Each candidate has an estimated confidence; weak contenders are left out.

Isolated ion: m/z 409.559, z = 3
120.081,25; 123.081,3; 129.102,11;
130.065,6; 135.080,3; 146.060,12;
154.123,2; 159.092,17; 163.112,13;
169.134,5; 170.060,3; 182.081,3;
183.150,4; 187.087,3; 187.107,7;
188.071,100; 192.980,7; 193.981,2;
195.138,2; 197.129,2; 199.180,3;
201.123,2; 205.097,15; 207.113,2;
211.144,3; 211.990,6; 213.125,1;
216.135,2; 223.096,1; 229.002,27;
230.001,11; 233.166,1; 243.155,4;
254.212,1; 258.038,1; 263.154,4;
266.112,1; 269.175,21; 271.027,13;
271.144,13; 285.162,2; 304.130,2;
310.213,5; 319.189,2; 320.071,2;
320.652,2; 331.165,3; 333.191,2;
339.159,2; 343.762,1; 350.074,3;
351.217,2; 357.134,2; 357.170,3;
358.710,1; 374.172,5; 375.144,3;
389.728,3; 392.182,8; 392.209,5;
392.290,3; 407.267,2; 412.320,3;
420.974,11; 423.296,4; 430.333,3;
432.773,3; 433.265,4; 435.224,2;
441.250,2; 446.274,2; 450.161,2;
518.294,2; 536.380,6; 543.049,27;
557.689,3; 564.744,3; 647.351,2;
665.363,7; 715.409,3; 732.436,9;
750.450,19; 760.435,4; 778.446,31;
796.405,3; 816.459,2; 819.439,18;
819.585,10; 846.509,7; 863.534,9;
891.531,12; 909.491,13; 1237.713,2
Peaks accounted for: 205.10 y1+ +W | 796.41 y6+ | 216.14 b2+ +KS | 518.29 b5+ +KSS | 665.36 b6+ +F | 778.45 b7+ +L | 389.73 b7++ | 891.53 b8+ +I | 446.27 b8++ | 187.09 y1-H2O+ | 647.35 b6-H2O+ | 760.44 b7-H2O+ | 750.45 a7+ | 863.53 a8+ | 120.08 imm. F | 159.09 imm. W
ID: KSKSSFLIMW
Chance of being right: 0.99
Elemental formula: C58H91N13O14S
Cleavages seen: 7 of 9

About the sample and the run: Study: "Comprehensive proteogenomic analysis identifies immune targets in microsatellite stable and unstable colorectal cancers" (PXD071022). The biological material was derived from Homo sapiens. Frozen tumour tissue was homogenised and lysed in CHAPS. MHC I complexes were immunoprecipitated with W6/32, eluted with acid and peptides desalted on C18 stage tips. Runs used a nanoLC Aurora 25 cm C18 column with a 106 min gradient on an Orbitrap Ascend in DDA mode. Sample details: material: primary tumor tissue (colon); clinical group: colorectal adenocarcinoma; extract: HLA class I peptides (W6/32 immunoprecipitation). Data were acquired on peptides that had not been treated with a protease. Spectra were acquired on Orbitrap Ascend.